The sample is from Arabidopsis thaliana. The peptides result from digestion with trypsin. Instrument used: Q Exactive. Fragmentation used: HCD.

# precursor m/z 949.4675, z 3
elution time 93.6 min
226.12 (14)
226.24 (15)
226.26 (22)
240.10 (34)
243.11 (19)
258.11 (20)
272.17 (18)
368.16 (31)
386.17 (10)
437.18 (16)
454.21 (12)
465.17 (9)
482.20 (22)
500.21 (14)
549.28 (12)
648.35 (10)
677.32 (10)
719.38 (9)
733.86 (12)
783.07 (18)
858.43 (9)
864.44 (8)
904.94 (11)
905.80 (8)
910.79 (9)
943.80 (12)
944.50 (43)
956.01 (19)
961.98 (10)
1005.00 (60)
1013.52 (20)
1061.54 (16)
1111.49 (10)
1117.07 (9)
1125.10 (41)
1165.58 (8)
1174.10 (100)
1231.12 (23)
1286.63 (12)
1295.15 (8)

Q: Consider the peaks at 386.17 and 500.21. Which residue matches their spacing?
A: Measured gap 114.04 versus residue mass 114.04: a match to asparagine (N).

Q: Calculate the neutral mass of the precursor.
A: It comes to 2845.381 Da, via (m/z − 1.00728) × 3.

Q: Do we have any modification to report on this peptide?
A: Yep: phosphorylation on S16.

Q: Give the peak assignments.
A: 226.12 (internal PQ), 240.10 (b2-H2O), 243.11 (internal QN), 258.11 (b2), 272.17 (y2), 368.16 (b3-H2O), 386.17 (b3), 482.20 (b4-H2O), 500.21 (b4), 549.28 (y4), 648.35 (y5), 677.32 (y11 2+), 719.38 (y6), 733.86 (y12 2+), 904.94 (y15 2+), 943.80 (p-NH3 3+), 944.50 (y8), 956.01 (y17-H3PO4 2+), 1005.00 (y17 2+), 1013.52 (y9-H3PO4), 1061.54 (y18 2+), 1111.49 (y9), 1125.10 (y20-H3PO4 2+), 1165.58 (y20-NH3 2+), 1174.10 (y20 2+), 1231.12 (y21 2+), 1286.63 (y22-NH3 2+), 1295.15 (y22 2+)

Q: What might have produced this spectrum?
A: EQQNPQISIDNIINKS(ph)PQAVNYPR [near certain, 99%]

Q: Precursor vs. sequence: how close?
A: Referenced to the computed m/z of 949.4659, the error is +1.6 ppm.

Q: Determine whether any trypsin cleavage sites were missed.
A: Uncut after K15; total 1.

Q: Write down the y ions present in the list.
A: y2, y4, y5, y6, y8, y9, y11, y12, y15, y17, y18, y20, y21 and y22.